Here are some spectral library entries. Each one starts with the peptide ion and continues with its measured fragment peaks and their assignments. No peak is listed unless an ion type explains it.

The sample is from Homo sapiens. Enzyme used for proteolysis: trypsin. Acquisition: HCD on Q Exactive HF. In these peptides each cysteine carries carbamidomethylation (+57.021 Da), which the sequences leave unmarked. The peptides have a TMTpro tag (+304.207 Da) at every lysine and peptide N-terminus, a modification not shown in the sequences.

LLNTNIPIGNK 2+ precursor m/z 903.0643
216.098	3	int. NT
305.215	38	whole tag
390.304	21	a1
418.299	59	b1
451.321	39	y1
503.389	3	a2
531.383	26	b2
565.365	11	y2
622.385	42	y3
645.427	19	b3
735.470	5	y4
746.475	12	b4
815.501	7	y5-NH3
832.523	100	y5
842.506	5	b5-H2O
860.518	51	b5
945.607	17	y6
955.596	3	b6-H2O
973.603	33	b6
Estimated probability: 99%

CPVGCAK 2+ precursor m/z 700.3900
305.215	33	whole tag
414.180	4	int. PVGC
437.251	38	a1
451.321	62	y1
465.246	100	b1
522.358	22	y2
633.374	15	a3
661.368	27	b3
682.389	16	y3
718.390	10	b4
739.411	54	y4
838.478	7	y5
850.423	5	a5
878.420	13	b5
935.532	93	y6
949.454	9	b6
Estimated probability: 99%

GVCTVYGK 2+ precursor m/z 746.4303
136.076	11	Y immonium
305.215	68	whole tag
334.242	8	a1
362.237	48	b1
433.309	26	a2
451.320	62	y1
461.305	53	b2
508.342	78	y2
593.341	13	a3
621.333	35	b3
671.406	100	y3
694.388	15	a4
704.374	8	b4-H2O
722.384	73	b4
770.477	29	y4
793.456	27	a5
803.444	22	b5-H2O
821.453	78	b5
871.525	16	y5
956.524	12	a6
984.515	39	b6
1031.555	26	y6
1041.538	21	b7
Estimated probability: 99%

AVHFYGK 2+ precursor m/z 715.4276
110.072	8	H immonium
237.135	6	int. VH
257.140	4	int. HF-CO
285.135	7	int. HF
305.215	28	whole tag
348.257	22	a1
376.252	100	b1
384.203	6	int. VHF
447.326	14	a2
451.321	30	y1
475.321	76	b2
478.270	4	y5(2+)
508.342	55	y2
584.385	26	a3
612.380	67	b3
671.406	70	y3
731.454	21	a4
759.449	40	b4
818.475	53	y4
894.523	7	a5
922.513	21	b5
955.534	42	y5
979.536	7	b6
1054.603	14	y6
Estimated probability: 99%

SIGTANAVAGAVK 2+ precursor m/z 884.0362
305.215	30	whole tag
364.251	6	a1
392.247	58	b1
451.321	100	y1
477.336	11	a2
487.321	8	b2-H2O
505.331	36	b2
550.389	39	y2
562.353	17	b3
621.427	16	y3
635.406	24	a4
645.391	4	b4-H2O
663.401	29	b4
678.448	58	y4
706.443	5	a5
716.428	5	b5-H2O
734.438	25	b5
749.485	75	y5
848.480	30	b6
848.556	22	y6
875.032	12	p-H2O(2+)
875.527	27	p-NH3(2+)
891.523	8	a7
919.517	53	b7
919.595	9	y7
990.596	9	a8
1001.565	4	b8-NH3
1018.588	55	b8
1033.634	16	y8
1089.624	33	b9
1104.672	12	y9
1146.646	15	b10
1189.687	3	a11
1205.719	5	y10
1217.683	25	b11
1262.741	17	y11
1316.752	20	b12
1375.828	6	y12
Estimated probability: 99%